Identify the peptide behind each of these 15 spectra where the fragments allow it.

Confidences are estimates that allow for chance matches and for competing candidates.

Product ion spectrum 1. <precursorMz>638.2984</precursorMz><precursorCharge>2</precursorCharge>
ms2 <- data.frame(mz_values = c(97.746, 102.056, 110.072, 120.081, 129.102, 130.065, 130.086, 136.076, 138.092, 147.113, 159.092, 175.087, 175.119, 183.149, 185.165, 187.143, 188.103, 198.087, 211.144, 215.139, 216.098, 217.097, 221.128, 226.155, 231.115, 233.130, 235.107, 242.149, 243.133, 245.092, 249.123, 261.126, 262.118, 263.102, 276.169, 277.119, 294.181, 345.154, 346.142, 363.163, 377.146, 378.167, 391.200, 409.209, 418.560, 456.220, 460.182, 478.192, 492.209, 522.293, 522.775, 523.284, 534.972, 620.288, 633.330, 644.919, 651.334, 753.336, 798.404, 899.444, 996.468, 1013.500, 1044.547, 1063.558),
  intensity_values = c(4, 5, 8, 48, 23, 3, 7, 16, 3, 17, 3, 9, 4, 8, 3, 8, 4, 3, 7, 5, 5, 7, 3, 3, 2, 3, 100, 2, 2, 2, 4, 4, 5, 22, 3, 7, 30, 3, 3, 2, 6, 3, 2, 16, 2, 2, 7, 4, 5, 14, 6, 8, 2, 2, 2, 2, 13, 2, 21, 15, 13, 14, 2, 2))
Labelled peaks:
102.056 → imm(E)
120.081 → imm(F)
129.102 → y1-H2O+
130.086 → y1-NH3+
147.113 → y1+
188.103 → internal NT-CO
198.087 → internal NT-H2O
215.139 → internal EI-CO
216.098 → internal NT
221.128 → internal TF-CO
231.115 → internal TF-H2O
235.107 → a2+
243.133 → internal EI
245.092 → b2-H2O+
249.123 → internal TF
262.118 → internal FN
263.102 → b2+
276.169 → y2-H2O+
277.119 → internal FE
294.181 → y2+
345.154 → internal FNT-H2O
363.163 → internal FNT
377.146 → b3+
378.167 → internal TFE
391.200 → y3-H2O+
409.209 → y3+
460.182 → b4-H2O+
478.192 → b4+
492.209 → internal NTFE
522.293 → y4+
633.330 → y5-H2O+
651.334 → y5+
798.404 → y6+
899.444 → y7+
996.468 → y8-NH3+
1013.500 → y8+
Plausible peptides:
1) DFNTFEIDFK (near certain, 99%)
Theoretical neutral mass: 1274.5819 Da; Matched intensity: 77%; Taxon: Flavobacterium johnsoniae

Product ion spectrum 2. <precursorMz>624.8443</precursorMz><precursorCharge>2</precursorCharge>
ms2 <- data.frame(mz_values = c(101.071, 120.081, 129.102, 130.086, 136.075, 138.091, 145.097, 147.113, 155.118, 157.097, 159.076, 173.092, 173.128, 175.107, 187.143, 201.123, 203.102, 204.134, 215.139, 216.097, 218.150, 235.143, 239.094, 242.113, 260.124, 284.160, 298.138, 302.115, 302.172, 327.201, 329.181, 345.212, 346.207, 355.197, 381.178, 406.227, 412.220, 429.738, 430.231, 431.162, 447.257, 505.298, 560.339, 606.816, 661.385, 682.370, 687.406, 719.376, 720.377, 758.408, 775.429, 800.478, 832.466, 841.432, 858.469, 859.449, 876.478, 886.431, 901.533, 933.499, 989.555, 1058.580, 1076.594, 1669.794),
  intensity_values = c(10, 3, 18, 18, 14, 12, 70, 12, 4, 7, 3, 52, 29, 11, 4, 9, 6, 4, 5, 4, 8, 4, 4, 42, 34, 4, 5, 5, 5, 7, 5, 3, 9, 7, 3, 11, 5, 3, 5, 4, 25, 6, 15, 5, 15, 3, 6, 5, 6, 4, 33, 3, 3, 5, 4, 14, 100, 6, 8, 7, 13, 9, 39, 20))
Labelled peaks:
101.071 → imm(Q)
129.102 → y1-H2O+
130.086 → y1-NH3+
145.097 → a2+
147.113 → y1+
159.076 → internal AS
173.092 → b2+
187.143 → internal IT-CO
201.123 → y2-NH3+
215.139 → internal IT
216.097 → internal TN
218.150 → y2+
242.113 → b3-H2O+
260.124 → b3+
284.160 → internal SIT-H2O
302.172 → internal SIT
329.181 → y3-NH3+
346.207 → y3+
355.197 → b4-H2O+
429.738 → y8-H2O++
430.231 → y4-NH3+
447.257 → y4+
560.339 → y5+
661.385 → y6+
758.408 → y7-NH3+
775.429 → y7+
858.469 → y8-H2O+
859.449 → y8-NH3+
876.478 → y8+
989.555 → y9+
1058.580 → y10-H2O+
1076.594 → y10+
Plausible peptides:
1) TASITNTLTQAK (near certain, 99%)
Theoretical neutral mass: 1247.6721 Da; Matched intensity: 73%; Taxon: Flavobacterium johnsoniae

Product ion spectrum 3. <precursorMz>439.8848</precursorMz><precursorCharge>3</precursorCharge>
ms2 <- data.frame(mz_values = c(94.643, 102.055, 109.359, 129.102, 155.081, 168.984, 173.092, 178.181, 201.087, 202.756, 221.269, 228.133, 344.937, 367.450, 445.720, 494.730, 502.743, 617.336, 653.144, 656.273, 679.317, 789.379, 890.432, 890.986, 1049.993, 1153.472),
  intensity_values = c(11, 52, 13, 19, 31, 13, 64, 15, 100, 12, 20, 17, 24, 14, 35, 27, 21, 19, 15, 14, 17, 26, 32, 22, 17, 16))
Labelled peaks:
102.055 → imm(E)
129.102 → y1-H2O+
173.092 → a2+
201.087 → b2+
228.133 → internal LN
445.720 → y11++
502.743 → y12++
617.336 → y8+
789.379 → y10+
890.432 → y11+
Plausible peptides:
1) AELNTGDGGGGKGGK (very likely, 90%)
Theoretical neutral mass: 1316.6321 Da; Matched intensity: 58%

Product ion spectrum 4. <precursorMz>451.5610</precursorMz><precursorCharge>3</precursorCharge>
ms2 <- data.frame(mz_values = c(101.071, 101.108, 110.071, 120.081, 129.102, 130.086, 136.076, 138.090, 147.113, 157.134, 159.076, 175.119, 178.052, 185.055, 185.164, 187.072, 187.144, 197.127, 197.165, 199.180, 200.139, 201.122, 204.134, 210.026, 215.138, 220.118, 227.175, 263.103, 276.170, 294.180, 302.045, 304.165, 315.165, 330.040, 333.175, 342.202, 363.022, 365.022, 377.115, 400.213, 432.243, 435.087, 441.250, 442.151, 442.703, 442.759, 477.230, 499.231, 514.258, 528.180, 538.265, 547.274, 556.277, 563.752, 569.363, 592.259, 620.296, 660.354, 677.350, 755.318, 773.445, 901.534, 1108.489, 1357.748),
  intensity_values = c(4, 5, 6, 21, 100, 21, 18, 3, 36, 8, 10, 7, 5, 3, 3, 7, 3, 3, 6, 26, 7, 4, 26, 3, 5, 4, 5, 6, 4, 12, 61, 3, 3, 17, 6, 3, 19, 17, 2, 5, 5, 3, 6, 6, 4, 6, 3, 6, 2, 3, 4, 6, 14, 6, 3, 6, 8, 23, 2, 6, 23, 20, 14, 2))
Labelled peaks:
101.108 → imm(K)
129.102 → y1-H2O+
130.086 → y1-NH3+
136.076 → imm(Y)
147.113 → y1+
199.180 → a2+
204.134 → y2+
227.175 → b2+
477.230 → y5+
499.231 → y9++
563.752 → y10++
592.259 → y6+
620.296 → y11++
755.318 → y7+
1108.489 → y10-H2O+
Plausible peptides:
1) LIENKYDASDGK (near certain, 99%)
Theoretical neutral mass: 1351.6620 Da; Matched intensity: 42%; Taxon: Flavobacterium johnsoniae

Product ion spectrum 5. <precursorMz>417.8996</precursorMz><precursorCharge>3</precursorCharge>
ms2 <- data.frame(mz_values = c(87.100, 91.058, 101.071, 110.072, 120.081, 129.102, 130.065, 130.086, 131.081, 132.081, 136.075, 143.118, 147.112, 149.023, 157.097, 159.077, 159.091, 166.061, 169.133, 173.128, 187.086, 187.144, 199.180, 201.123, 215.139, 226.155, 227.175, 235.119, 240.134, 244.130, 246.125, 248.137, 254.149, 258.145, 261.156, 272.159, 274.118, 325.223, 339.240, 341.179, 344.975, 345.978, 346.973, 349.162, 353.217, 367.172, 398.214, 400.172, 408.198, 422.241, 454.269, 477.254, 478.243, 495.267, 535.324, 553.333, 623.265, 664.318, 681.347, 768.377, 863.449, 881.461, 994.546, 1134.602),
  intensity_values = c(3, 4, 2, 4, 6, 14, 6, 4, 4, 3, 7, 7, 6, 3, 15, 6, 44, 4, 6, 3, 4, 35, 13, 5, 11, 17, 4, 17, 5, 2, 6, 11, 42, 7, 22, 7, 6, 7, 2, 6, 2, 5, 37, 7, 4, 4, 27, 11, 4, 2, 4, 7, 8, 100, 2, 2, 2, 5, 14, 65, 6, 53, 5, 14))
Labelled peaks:
110.072 → imm(H)
129.102 → a2+
130.086 → y1-NH3+
131.081 → y2++
147.112 → y1+
157.097 → b2+
159.077 → internal GT
159.091 → imm(W)
173.128 → internal LS-CO
187.144 → internal TI-CO
199.180 → internal IL-CO
201.123 → internal LS
215.139 → internal TI
227.175 → internal IL
235.119 → internal PH
240.134 → b3-H2O+
244.130 → y2-NH3+
246.125 → internal SW-CO
248.137 → y4++
254.149 → internal GTI-H2O
258.145 → b3+
261.156 → y2+
272.159 → internal GTI
274.118 → internal SW
341.179 → y5++
349.162 → internal PHN
353.217 → b4-H2O+
398.214 → y3+
477.254 → y4-H2O+
478.243 → y4-NH3+
495.267 → y4+
553.333 → b6-H2O+
664.318 → y5-NH3+
681.347 → y5+
768.377 → y6+
863.449 → y7-H2O+
881.461 → y7+
994.546 → y8+
1134.602 → y10-H2O+
Plausible peptides:
1) VGTILSWPHNK (near certain, 99%)
Theoretical neutral mass: 1250.6772 Da; Matched intensity: 80%; Taxon: Flavobacterium johnsoniae

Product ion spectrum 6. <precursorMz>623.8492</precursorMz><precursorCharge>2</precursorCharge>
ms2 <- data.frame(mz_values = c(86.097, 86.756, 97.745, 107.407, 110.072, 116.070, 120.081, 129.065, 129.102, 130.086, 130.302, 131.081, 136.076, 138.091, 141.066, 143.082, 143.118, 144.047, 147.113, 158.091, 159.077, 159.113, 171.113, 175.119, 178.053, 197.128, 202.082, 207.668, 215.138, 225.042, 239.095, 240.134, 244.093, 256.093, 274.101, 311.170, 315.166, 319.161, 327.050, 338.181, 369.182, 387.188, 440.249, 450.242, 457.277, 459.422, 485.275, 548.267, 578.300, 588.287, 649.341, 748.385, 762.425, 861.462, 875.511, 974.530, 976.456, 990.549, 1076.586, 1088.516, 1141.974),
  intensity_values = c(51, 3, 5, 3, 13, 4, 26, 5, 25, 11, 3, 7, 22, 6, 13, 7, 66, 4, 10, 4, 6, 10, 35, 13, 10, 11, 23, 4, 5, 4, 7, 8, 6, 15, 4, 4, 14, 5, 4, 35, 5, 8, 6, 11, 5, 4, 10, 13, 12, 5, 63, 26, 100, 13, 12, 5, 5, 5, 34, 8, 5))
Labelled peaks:
86.097 → imm(L/I)
120.081 → imm(F)
143.118 → a2+
158.091 → y1-NH3+
171.113 → b2+
175.119 → y1+
202.082 → internal SN
240.134 → b3-H2O+
315.166 → internal SNI
450.242 → y3+
457.277 → a5+
485.275 → b5+
578.300 → y4+
649.341 → y5+
762.425 → y6+
875.511 → y7+
1076.586 → y9+
Plausible peptides:
1) AVSNIIAQQFR (near certain, 99%)
Theoretical neutral mass: 1245.6830 Da; Matched intensity: 56%; Taxon: Flavobacterium johnsoniae

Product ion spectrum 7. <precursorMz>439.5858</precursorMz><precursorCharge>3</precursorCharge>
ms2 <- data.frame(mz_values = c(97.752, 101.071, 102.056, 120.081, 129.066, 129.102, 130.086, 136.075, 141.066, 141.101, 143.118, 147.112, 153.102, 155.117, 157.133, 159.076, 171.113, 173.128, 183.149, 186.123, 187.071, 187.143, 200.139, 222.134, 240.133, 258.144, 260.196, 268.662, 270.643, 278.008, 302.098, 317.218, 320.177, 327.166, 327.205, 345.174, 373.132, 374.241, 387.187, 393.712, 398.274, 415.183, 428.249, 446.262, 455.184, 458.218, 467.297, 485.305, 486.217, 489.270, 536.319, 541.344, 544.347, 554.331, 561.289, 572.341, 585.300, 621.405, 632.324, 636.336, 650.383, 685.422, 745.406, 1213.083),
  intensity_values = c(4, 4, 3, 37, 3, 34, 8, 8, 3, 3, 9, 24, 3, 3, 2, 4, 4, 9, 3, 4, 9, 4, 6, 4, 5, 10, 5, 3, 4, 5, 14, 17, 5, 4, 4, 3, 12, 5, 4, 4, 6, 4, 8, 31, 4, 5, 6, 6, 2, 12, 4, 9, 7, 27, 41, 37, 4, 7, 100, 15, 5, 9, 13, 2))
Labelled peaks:
102.056 → imm(E)
129.102 → y1-H2O+
130.086 → y1-NH3+
143.118 → internal GL-CO
147.112 → y1+
159.076 → internal AD-CO
171.113 → internal GL
187.071 → internal AD
240.133 → internal GLS-H2O
258.144 → internal GLS
260.196 → y2+
302.098 → internal DEG
317.218 → y3+
345.174 → internal GLSS
373.132 → internal ADEG
387.187 → internal SLAD
398.274 → b4+
415.183 → internal DEGI
428.249 → y4-H2O+
446.262 → y4+
467.297 → b5-H2O+
485.305 → b5+
544.347 → a6+
554.331 → b6-H2O+
561.289 → y5+
572.341 → b6+
632.324 → y6+
685.422 → b7+
745.406 → y7+
Plausible peptides:
1) KVGLSSLADEGIK (near certain, 99%)
Theoretical neutral mass: 1315.7347 Da; Matched intensity: 69%

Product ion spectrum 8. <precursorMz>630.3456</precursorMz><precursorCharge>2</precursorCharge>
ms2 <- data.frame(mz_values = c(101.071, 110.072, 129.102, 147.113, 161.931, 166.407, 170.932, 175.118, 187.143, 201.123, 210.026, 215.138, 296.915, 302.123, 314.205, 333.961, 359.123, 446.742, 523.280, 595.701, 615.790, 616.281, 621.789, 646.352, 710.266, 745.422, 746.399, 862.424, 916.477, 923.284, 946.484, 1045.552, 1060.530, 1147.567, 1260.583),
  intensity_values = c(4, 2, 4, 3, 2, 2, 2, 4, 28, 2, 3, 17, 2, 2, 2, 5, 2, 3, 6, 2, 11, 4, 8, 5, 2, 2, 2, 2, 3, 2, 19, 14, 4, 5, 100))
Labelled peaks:
129.102 → y1-H2O+
147.113 → y1+
187.143 → a2+
215.138 → b2+
314.205 → b3+
523.280 → y9++
746.399 → y6+
946.484 → y8+
1045.552 → y9+
Plausible peptides:
1) TLVAENDELKK (very likely, 90%)
Theoretical neutral mass: 1258.6769 Da; Matched intensity: 35%

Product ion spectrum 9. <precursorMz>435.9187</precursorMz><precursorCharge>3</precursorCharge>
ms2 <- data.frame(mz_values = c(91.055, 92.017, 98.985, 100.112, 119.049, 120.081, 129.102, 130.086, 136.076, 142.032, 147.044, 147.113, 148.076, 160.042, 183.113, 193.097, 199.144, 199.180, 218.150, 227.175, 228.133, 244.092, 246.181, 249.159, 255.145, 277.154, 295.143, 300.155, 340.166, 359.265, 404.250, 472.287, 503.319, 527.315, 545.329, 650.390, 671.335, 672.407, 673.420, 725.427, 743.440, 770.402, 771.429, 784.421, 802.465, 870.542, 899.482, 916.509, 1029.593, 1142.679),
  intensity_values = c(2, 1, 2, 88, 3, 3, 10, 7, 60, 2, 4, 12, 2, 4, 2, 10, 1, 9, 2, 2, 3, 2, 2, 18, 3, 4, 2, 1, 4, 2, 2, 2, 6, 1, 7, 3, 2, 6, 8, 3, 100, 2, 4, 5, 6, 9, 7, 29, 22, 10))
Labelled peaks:
129.102 → y1-H2O+
130.086 → y1-NH3+
136.076 → imm(Y)
147.113 → y1+
246.181 → y2+
249.159 → a2+
277.154 → b2+
300.155 → internal GEL
359.265 → y3+
527.315 → y5-H2O+
545.329 → y5+
673.420 → y6+
802.465 → y7+
899.482 → y8-NH3+
916.509 → y8+
1029.593 → y9+
1142.679 → y10+
Plausible peptides:
1) YLINEKGELVK (near certain, 99%)
Theoretical neutral mass: 1304.7340 Da; Matched intensity: 41%

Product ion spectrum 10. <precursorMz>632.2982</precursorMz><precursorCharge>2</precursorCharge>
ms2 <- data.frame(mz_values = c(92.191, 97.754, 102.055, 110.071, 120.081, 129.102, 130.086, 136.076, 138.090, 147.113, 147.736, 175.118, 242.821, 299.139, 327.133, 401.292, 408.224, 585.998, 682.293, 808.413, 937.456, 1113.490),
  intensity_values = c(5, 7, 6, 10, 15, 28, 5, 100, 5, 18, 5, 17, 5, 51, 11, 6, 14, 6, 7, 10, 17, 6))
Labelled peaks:
102.055 → imm(E)
120.081 → imm(F)
129.102 → y1-H2O+
130.086 → y1-NH3+
136.076 → imm(Y)
147.113 → y1+
299.139 → a2+
327.133 → b2+
408.224 → y3+
808.413 → y7+
937.456 → y8+
Plausible peptides:
1) YYETDAINFK (very likely, 90%)
Theoretical neutral mass: 1262.5819 Da; Matched intensity: 78%; Taxon: Flavobacterium johnsoniae

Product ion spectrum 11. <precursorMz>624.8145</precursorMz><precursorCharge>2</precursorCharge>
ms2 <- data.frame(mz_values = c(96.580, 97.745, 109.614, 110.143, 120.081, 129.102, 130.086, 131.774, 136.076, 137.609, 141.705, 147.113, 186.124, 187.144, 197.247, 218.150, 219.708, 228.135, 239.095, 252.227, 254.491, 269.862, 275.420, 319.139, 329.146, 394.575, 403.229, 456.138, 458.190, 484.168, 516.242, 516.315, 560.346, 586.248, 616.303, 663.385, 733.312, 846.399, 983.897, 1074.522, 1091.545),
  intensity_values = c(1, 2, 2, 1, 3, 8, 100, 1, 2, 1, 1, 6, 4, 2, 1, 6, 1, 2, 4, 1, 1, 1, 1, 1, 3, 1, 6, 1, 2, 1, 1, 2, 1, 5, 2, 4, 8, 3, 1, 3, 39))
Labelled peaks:
136.076 → imm(Y)
403.229 → y3+
516.315 → y4+
616.303 → precursor-NH3++
733.312 → b6+
846.399 → b7+
1074.522 → b9+
Plausible peptides:
1) EYQNTPLLDR (very likely, 90%)
Theoretical neutral mass: 1247.6146 Da; Matched intensity: 11%; Taxon: Flavobacterium johnsoniae

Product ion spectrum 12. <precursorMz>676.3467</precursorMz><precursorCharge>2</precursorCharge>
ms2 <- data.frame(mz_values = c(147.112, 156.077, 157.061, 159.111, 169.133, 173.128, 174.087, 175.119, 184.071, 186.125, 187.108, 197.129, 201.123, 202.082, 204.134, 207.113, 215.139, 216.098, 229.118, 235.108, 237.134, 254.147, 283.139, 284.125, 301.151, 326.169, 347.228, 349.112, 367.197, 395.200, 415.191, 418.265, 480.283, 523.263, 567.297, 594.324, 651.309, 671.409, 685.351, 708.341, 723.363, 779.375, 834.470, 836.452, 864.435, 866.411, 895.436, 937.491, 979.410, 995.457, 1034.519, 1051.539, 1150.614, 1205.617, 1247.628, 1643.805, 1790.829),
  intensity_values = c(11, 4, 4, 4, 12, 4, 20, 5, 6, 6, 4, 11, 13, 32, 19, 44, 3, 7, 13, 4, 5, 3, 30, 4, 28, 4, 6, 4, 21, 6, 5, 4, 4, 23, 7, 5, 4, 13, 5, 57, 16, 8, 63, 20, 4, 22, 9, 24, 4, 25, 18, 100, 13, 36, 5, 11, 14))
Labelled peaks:
147.112 → y1+
174.087 → a2+
184.071 → b2-H2O+
186.125 → y2-H2O+
187.108 → y2-NH3+
197.129 → internal TL-H2O
202.082 → b2+
204.134 → y2+
215.139 → internal TL
216.098 → internal NT
283.139 → b3-H2O+
284.125 → b3-NH3+
301.151 → b3+
367.197 → y3+
415.191 → b4+
480.283 → y4+
567.297 → y10-NH3++
594.324 → y5+
723.363 → y6+
836.452 → y7+
937.491 → y8+
1034.519 → y9-NH3+
1051.539 → y9+
1150.614 → y10+
Plausible peptides:
1) NSVNTLENIYGK (near certain, 99%)
Theoretical neutral mass: 1350.6779 Da; Matched intensity: 48%; Taxon: Flavobacterium johnsoniae

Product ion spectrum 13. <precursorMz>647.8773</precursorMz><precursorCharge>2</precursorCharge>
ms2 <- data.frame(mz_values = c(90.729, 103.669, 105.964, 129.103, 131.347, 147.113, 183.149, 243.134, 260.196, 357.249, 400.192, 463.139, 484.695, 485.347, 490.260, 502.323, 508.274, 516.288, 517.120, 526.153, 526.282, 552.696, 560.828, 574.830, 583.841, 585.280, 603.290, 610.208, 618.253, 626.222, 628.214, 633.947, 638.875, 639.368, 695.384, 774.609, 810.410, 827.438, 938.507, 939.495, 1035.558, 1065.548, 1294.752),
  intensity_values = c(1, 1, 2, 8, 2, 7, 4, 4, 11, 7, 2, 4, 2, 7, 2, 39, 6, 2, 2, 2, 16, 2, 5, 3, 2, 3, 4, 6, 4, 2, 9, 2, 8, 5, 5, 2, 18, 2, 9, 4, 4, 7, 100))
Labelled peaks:
129.103 → y1-H2O+
147.113 → y1+
260.196 → y2+
357.249 → y3+
400.192 → b3+
485.347 → y4+
574.830 → b10++
638.875 → precursor-H2O++
639.368 → precursor-NH3++
695.384 → b6+
810.410 → b7+
938.507 → b8+
1035.558 → b9+
1294.752 → precursor+
Plausible peptides:
1) ENRPVVDKPIK (near certain, 99%)
Theoretical neutral mass: 1293.7405 Da; Matched intensity: 57%; Taxon: Flavobacterium johnsoniae

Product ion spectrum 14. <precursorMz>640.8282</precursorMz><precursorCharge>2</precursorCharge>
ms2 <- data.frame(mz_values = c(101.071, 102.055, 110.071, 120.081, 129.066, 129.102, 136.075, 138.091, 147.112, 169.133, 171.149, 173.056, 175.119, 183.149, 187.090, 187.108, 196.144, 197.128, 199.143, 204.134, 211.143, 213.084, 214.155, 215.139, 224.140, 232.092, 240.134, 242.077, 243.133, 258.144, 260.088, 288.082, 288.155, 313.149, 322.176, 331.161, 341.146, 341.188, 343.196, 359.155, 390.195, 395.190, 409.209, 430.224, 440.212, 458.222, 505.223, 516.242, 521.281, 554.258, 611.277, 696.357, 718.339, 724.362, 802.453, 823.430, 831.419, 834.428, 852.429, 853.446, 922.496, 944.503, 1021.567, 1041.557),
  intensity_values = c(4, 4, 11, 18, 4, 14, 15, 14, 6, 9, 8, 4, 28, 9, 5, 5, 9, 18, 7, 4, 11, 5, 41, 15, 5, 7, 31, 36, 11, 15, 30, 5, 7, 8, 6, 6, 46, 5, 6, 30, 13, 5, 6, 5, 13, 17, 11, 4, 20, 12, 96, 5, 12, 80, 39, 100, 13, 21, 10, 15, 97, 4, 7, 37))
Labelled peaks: no assignments
Plausible peptides: unknown

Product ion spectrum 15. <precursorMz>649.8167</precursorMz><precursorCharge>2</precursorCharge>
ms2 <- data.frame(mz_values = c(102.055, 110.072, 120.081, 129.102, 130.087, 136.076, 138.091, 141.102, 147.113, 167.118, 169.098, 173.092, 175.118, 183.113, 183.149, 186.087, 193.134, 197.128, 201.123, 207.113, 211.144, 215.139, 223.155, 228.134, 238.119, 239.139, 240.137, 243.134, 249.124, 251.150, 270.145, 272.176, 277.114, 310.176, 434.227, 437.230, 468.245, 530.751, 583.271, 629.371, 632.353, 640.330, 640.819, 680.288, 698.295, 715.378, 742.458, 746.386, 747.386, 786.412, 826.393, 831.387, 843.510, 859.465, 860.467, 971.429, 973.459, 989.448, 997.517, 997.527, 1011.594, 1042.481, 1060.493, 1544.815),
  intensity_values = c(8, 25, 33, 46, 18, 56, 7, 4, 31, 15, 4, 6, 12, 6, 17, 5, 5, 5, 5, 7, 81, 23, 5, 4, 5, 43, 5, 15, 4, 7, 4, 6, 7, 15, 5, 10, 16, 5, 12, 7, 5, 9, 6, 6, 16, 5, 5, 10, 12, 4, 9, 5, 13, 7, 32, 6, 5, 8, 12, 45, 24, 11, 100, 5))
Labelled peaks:
102.055 → imm(E)
120.081 → imm(F)
129.102 → y1-H2O+
130.087 → y1-NH3+
136.076 → imm(Y)
147.113 → y1+
228.134 → b2+
310.176 → y2+
640.819 → precursor-H2O++
989.448 → b8+
Plausible peptides:
1) NLEELFDQYK (toss-up, 50%)

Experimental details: Organism(s): Flavobacterium johnsoniae. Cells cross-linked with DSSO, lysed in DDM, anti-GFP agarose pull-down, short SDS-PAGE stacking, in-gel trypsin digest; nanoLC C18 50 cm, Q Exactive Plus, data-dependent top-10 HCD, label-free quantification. Protein digestion was performed with trypsin. MS used: Q Exactive Plus. Charge deconvolution was applied to those fragments whose charge was readable.